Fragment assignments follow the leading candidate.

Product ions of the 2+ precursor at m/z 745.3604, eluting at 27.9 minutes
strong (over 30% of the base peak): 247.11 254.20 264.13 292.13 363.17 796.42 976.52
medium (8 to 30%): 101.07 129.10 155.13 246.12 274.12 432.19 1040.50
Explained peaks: 155.13 is y1 +K(+8); 254.20 is y2 +V; 796.42 is y7; 1040.50 is y9 +PM(ox); 292.13 is b2 +QY; 363.17 is b3 +A; 976.52 is y9-64; 274.12 is b2-18; 432.19 is b4-18; 101.07 is a1; 264.13 is a2
Putative peptide: QYASPM(ox)PTQTDVK(+8)
Est. probability: 98%
PTMs: oxidation on M6 and a heavy SILAC label on K13
Molecular formula: C57[13C]6H100N14[15N]2O23S
Explained intensity: 81%
Bonds covered: 6 of 12
Source protein: EH domain-binding protein 1 (EHBP1, Q8NDI1)

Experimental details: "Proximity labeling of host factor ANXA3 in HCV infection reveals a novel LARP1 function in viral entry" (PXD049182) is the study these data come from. Recorded for this sample: organism: Homo sapiens; hepatitis C virus; strain: Huh7.5; material: cell lysate streptavidin pull-down; extract: biotinylated proteins, streptavidin enrichment, in-gel trypsin digest. The digesting enzyme was trypsin. Which instrument and fragmentation? Q Exactive and HCD.